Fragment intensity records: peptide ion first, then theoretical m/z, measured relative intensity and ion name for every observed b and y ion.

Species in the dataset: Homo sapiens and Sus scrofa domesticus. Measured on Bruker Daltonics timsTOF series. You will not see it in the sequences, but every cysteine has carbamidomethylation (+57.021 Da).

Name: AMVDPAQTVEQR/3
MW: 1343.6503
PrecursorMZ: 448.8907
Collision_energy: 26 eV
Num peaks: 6
303.178 676 y2
432.220 953 y3
531.289 999 y4
632.336 645 y5
760.395 138 y6
831.432 692 y7

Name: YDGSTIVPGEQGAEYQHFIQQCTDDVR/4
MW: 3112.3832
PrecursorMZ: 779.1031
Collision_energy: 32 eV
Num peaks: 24
274.187 666 y2
279.098 817 b2
336.119 902 b3
389.214 322 y3
504.241 677 y4
524.199 817 b5
605.289 999 y5
637.283 827 b6
736.351 559 b7
765.320 516 y6
773.857 795 y12++
855.389 430 y13++
893.378 258 y7
919.910 612 y14++
955.429 107 y15++
983.939 967 y16++
990.442 548 b18++
1019.468 376 b10
1021.437 569 y8
1047.969 730 y17++
1134.521 215 y9
1147.527 97 b11
1189.527 859 y20++
1475.667 97 y26++

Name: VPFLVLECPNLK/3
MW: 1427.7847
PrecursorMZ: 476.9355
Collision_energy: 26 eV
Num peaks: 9
260.197 822 y2
457.281 798 b4
471.293 588 y4
556.349 604 b5
631.323 556 y5
669.433 725 b6
760.366 999 y6
798.476 338 b7
873.450 72 y7

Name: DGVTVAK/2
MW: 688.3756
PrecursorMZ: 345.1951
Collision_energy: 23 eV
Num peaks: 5
218.150 999 y2
272.124 633 b3
418.266 724 y4
517.334 824 y5
574.356 724 y6

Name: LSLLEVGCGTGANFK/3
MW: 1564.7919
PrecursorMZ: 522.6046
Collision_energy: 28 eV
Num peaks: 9
427.292 929 b4
536.283 900 y5
556.334 999 b5
637.330 774 y6
655.403 633 b6
694.352 338 y7
712.424 478 b7
854.383 127 y8
929.476 633 b9

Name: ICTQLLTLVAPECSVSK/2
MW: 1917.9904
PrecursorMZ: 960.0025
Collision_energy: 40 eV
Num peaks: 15
420.245 976 y4
503.228 792 b4
616.312 999 b5
729.396 368 b6
806.371 735 y7
830.444 253 b7
877.408 723 y8
943.528 103 b8
976.477 539 y9
1042.597 494 b9
1089.561 482 y10
1113.634 344 b10
1190.609 528 y11
1303.693 321 y12
1416.777 689 y13

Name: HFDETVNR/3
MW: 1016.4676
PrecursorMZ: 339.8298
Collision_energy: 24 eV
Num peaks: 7
285.135 999 b2
289.162 420 y2
388.230 512 y3
400.162 442 b3
489.278 304 y4
529.204 503 b4
630.252 166 b5

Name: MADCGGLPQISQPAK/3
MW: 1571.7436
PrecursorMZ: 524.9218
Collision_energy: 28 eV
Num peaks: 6
434.748 139 y8++
530.293 923 y5
592.185 632 b6
643.377 405 y6
705.269 999 b7
771.436 443 y7